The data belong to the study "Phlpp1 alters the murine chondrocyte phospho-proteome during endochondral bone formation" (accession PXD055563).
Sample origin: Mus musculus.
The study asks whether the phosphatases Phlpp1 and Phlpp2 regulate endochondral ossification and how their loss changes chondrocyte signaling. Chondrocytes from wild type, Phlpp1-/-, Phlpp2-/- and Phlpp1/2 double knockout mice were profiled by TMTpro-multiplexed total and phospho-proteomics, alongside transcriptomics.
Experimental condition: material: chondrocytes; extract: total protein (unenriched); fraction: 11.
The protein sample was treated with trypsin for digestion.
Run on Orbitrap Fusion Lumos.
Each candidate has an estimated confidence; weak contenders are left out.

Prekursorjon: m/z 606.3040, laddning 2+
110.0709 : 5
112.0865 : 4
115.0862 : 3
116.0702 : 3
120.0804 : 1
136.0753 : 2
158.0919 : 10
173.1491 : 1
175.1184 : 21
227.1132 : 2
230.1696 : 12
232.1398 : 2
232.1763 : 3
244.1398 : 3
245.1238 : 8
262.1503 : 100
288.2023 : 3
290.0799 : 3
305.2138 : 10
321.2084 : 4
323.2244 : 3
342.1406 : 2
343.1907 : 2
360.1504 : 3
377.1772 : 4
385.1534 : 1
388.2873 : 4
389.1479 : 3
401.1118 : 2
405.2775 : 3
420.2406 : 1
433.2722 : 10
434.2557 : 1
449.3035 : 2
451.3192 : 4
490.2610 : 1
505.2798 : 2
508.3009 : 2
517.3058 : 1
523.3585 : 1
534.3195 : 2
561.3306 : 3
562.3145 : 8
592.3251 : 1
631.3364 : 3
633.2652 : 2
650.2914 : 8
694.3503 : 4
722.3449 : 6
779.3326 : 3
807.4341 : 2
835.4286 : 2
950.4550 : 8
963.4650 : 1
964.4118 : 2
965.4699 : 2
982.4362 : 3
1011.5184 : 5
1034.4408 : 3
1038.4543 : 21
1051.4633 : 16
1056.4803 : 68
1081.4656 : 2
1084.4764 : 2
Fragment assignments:
y2	262.1503
y1	175.1184
cleaved tag	305.2138
y1-NH3	158.0919
b1	433.2722
y2-NH3	245.1238
b2	562.3145
y5	650.2914
b5	950.4550
b3	722.3449
immonium R-NH3	112.0865
a3	694.3503
y3	377.1772
y3-NH3	360.1504
internal-EC(cam)	290.0799
y2-H2O	244.1398
a1	405.2775
internal-C(cam)LD	389.1479
y6	779.3326
b4	835.4286
y5-NH3	633.2652
a2	534.3195
a4	807.4341
y4	490.2610
Proposed peptide: (tmtpro)-QEC(cam)LDSR 99%
Modifications: a TMTpro tag on the N-terminus and carbamidomethylation on C3
Chemical formula: C42[13C]7H83N13[15N]2O18S
Intensity explained: 53%
Bonds covered: 6 of 6
Source protein: Proteasome subunit alpha type-1 (Psma1, Q9R1P4)
Location: 90-96
Species: Mus musculus